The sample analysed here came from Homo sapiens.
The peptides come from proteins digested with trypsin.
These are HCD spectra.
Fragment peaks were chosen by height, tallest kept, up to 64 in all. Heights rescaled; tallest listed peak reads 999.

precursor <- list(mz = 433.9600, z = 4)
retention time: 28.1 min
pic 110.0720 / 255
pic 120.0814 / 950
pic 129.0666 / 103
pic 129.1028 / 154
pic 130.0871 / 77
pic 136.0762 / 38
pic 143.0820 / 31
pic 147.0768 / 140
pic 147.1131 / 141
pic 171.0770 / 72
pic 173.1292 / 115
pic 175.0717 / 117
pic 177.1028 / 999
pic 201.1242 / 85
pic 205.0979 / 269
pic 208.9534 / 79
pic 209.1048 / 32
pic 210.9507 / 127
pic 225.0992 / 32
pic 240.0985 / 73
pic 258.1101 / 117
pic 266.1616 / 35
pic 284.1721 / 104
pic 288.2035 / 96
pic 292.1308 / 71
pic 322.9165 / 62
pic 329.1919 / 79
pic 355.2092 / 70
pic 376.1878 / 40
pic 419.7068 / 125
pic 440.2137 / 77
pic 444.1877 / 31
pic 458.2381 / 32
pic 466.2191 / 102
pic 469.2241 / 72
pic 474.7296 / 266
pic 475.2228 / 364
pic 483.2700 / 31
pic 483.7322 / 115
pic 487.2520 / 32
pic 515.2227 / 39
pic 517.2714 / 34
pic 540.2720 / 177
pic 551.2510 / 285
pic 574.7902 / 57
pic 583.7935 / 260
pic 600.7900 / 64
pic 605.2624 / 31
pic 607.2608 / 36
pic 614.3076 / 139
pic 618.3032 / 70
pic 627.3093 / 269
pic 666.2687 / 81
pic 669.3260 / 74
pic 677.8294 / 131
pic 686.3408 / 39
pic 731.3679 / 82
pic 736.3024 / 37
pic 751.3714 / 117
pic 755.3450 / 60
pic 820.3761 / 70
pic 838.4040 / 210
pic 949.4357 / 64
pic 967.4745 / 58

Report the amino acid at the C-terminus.
Lysine, written K.

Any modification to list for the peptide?
The answer is no.

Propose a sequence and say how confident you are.
#1 GFSSTSSLQSHMQAHK | 0.99

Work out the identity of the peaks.
m/z 147.1131: y_1
m/z 284.1721: y_2
m/z 355.2092: y_3
m/z 483.2700: y_4
m/z 614.3076: y_5
m/z 751.3714: y_6
m/z 376.1878: y_6^2
m/z 838.4040: y_7
m/z 419.7068: y_7^2
m/z 483.7322: y_8^2
m/z 540.2720: y_9^2
m/z 583.7935: y_10^2
m/z 627.3093: y_11^2
m/z 677.8294: y_12^2
m/z 205.0979: b_2
m/z 292.1308: b_3
m/z 129.1028: y_1-H2O
m/z 130.0871: y_1-NH3
m/z 266.1616: y_2-H2O
m/z 820.3761: y_7-H2O
m/z 949.4357: y_8-NH3
m/z 474.7296: y_8-H2O^2
m/z 475.2228: y_8-NH3^2
m/z 574.7902: y_10-H2O^2
m/z 618.3032: y_11-H2O^2
m/z 669.3260: y_12-NH3^2
m/z 551.2510: b_11-H2O^2
m/z 177.1028: a_2
m/z 147.0768: internal SS-CO
m/z 173.1292: internal SL-CO
m/z 175.0717: internal SS
m/z 201.1242: internal SL
m/z 209.1048: internal AH
m/z 225.0992: internal SH
m/z 110.0720: imm(H)
m/z 120.0814: imm(F)

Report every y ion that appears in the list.
y1, y2, y3, y4, y5, y6, y7, y8, y9, y10, y11 and y12.